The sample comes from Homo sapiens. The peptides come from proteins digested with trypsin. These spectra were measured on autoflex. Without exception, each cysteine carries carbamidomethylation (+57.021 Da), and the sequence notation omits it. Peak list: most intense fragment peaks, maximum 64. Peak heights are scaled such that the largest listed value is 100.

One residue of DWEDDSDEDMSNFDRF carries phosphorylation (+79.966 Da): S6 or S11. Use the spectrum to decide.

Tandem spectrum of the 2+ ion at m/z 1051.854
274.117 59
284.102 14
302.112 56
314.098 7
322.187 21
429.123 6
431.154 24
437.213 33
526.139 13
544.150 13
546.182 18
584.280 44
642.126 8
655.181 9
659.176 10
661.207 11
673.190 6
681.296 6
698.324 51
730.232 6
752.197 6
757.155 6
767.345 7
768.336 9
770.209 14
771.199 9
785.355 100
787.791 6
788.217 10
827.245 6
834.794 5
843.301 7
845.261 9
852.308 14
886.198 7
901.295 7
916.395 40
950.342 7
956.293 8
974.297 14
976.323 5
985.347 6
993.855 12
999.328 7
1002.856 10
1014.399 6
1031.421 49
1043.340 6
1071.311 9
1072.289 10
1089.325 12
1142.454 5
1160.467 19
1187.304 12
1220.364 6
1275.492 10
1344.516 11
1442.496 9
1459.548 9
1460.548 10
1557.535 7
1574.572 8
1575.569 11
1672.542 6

Placement on S6 fits y6 at 785.355, y7 at 916.395 and y8 at 1031.421; placement on S11 does not. The modified residue is S6: DWEDDS[Phospho]DEDMSNFDRF.

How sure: confident
Explained peaks:
274.117 a2
284.102 b2-H2O
302.112 b2
322.187 y2
431.154 b3
437.213 y3
546.182 b4
584.280 y4
661.207 b5
681.296 y5-NH3
698.324 y5
730.232 b6-H3PO4
767.345 y6-H2O
768.336 y6-NH3
785.355 y6
787.791 y13-H3PO4^2+
845.261 b7-H3PO4
852.308 y14-H3PO4^2+
901.295 y14^2+
916.395 y7
974.297 b8-H3PO4
1002.856 prec-H3PO4^2+
1014.399 y8-NH3
1031.421 y8
1043.340 prec-NH3^2+
1089.325 b9-H3PO4
1142.454 y9-H2O
1160.467 y9
1187.304 b9
1220.364 b10-H3PO4
1275.492 y10
1344.516 y11-H3PO4
1442.496 y11
1459.548 y12-H3PO4
1460.548 y12-H3PO4 M+1
1574.572 y13-H3PO4
1575.569 y13-H3PO4 M+1
1672.542 y13